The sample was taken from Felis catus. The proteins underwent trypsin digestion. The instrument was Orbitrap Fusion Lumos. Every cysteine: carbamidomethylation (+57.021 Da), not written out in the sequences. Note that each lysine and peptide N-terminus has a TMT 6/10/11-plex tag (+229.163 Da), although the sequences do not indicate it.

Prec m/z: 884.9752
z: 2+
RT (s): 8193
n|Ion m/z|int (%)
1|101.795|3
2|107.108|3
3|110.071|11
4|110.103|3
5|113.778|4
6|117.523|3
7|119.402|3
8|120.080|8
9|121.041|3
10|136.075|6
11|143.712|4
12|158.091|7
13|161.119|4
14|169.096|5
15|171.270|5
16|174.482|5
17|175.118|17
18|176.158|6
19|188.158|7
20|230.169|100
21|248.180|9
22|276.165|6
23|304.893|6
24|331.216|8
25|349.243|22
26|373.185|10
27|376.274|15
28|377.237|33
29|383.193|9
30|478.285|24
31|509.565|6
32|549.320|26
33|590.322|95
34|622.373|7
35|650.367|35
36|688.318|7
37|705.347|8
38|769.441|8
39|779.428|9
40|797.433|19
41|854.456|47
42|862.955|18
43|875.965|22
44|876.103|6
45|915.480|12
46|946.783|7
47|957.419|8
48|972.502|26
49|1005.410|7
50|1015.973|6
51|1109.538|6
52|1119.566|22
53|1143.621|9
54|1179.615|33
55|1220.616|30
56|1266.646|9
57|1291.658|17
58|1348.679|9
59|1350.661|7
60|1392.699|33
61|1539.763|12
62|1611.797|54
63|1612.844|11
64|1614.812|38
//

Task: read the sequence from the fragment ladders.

Precursor m/z 884.9752, charge 2+, neutral mass 1767.936 Da.

y series read C-terminus first; origin at water plus a proton (19.018):
y1 175.118: +156.100 = R
y2 276.165: +101.047 = T
y(n) 590.322: +314.157 = maybe Q + W; order not shown
y(n) 705.347: +115.025 = D
y(n) 915.480: +210.133 = maybe L/I + P; order not shown
y(n) 972.502: +57.022 = G
y(n) 1119.566: +147.064 = F
y(n) 1220.616: +101.050 = T
y(n) 1291.658: +71.042 = A
y(n) 1392.699: +101.041 = T
The whole peptide (MH+) lies 376.24 above the last y ion, matching F with the terminal +229.16

b series from the N-terminal end, starting value H+ (1.007):
b1 377.237: +376.230 = F with the terminal +229.16
b2 478.285: +101.048 = T
b3 549.320: +71.035 = A
b4 650.367: +101.047 = T
b5 797.433: +147.066 = F
b6 854.456: +57.023 = G
b(n) 1179.615: +325.159 = residues left unassigned
b(n) 1266.646: +87.031 = S

Joining the ladders at b 1266.646 and y 276.165: 227.14 = maybe A + R, or L/I + N, or Q + V; order not shown

What the steps support is FTATFG<210.133>DS<227.14>TR; they leave the rest open.

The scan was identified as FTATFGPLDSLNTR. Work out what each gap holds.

PL accounts for the 210.133 gap (calc. 210.137).
LN accounts for the 227.14 gap (calc. 227.127).
The peptide's calculated mass is 1767.936 Da.

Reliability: 0.99
What each peak is: 230.169 [whole tag], 590.322 [y5+], 854.456 [b6+], 650.367 [b4+], 1392.699 [y13+], 377.237 [b1+], 1179.615 [b9+], 1220.616 [y11+], 972.502 [y9+], 549.320 [b3+], 478.285 [b2+], 1119.566 [y10+], 875.965 [parent-H2O++], 349.243 [a1+], 797.433 [b5+], 1291.658 [y12+], 175.118 [y1+], 915.480 [y8+], 373.185 [y3-NH3+], 1266.646 [b10+], 383.193 [internal-GPLD], 779.428 [b5-H2O+], 120.080 [Imm-F], 705.347 [y6+], 769.441 [a5+], 622.373 [a4+], 688.318 [y6-NH3+], 158.091 [y1-NH3+], 276.165 [y2+]